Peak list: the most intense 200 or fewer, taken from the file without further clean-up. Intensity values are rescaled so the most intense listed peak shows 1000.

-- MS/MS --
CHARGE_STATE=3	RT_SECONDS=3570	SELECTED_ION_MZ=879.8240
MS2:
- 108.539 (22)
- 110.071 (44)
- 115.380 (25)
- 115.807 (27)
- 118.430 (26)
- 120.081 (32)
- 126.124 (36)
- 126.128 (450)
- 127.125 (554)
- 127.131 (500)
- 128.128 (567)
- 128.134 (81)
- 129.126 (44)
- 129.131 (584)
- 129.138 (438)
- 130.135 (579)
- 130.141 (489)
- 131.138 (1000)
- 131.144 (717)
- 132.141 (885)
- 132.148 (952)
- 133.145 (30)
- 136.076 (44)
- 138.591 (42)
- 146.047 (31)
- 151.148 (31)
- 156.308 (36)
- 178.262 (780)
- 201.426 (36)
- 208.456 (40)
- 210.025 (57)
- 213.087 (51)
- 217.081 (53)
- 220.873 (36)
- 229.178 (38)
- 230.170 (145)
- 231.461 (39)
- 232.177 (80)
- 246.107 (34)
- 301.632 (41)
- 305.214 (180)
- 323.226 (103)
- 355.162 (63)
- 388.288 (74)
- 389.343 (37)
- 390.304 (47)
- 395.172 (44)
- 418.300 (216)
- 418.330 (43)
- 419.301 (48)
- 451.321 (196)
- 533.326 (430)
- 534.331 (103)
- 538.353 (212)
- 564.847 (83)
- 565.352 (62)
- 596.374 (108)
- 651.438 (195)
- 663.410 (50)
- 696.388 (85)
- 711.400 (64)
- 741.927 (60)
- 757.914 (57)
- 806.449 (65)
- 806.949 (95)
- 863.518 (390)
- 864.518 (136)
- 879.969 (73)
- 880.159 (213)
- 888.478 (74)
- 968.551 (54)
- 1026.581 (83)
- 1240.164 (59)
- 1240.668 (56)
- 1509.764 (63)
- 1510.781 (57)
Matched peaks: y1 (451.321) | y2 (538.353) | y3 (651.438) | y5 (863.518) | y6 (1026.581) | b1 (418.300) | b2 (533.326) | b3 (696.388) | b4++ (564.847) | b7++ (741.927) | b8++ (806.449) | a1 (390.304) | int PD (213.087) | int PQE (355.162) | int YK[+304.2071] (596.374) | int N[+0.9840]YK[+304.2071] (711.400) | imm(Y) (136.076) | intact tag (305.214) | reporter (126.124) | reporter (126.128) | reporter (127.125) | reporter (127.131) | reporter (128.128) | reporter (128.134) | reporter (129.126) | reporter (129.131) | reporter (129.138) | reporter (130.135) | reporter (130.141) | reporter (131.138) | reporter (131.144) | reporter (132.141) | reporter (132.148) | reporter (133.145) | b1 isotope (419.301) | b2 isotope (534.331) | b4++ isotope (565.352) | b8++ isotope (806.949) | y5 isotope (864.518)
Best hit: [+304.2071]-LN[+0.9840]YK[+304.2071]PQEEYPDLSK[+304.2071], probability 99%
Modified residues: a TMTpro tag on the N-terminus, deamidation on N2, a TMTpro tag on K4 and a TMTpro tag on K14 | Molecular formula: C102[13C]21H192N20[15N]6O36 | Mass error: -0.7 ppm | Explained intensity: 80% | Bond coverage: 10 of 13 | Source protein: Creatine kinase M-type (Ckm, P07310) | Residues: 12-25 | Neutral mass: 2636.450 Da | Order not shown by the fragments: P5-E7, P10-D11

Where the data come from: Source organism: Mus musculus. Sample details: material: heart. The proteins underwent trypsin digestion. For these measurements the instrument was Orbitrap Fusion Lumos and fragmentation was done by HCD.